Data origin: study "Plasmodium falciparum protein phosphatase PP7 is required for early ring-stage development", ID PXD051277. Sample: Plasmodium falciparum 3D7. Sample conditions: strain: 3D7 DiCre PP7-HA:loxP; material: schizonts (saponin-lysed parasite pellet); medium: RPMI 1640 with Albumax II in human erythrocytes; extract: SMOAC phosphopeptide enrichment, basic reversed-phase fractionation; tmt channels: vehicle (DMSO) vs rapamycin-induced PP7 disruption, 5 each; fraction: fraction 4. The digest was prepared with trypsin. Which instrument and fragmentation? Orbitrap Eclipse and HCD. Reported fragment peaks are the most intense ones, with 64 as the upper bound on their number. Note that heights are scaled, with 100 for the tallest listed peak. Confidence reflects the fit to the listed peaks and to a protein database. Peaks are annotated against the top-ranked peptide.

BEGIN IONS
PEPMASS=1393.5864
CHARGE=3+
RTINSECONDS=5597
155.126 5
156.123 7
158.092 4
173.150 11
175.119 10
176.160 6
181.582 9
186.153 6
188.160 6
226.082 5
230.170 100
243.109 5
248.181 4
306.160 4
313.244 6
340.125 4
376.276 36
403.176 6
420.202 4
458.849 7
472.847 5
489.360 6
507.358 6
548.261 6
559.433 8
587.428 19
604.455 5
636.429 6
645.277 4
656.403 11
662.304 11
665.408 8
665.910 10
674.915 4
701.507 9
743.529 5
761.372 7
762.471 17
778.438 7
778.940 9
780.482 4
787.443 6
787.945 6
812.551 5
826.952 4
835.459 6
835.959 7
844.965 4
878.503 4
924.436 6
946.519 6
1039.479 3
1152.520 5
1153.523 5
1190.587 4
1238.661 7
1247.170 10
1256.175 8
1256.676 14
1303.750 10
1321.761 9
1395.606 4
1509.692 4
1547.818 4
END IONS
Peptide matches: not identified
Observed mass: 4177.737 Da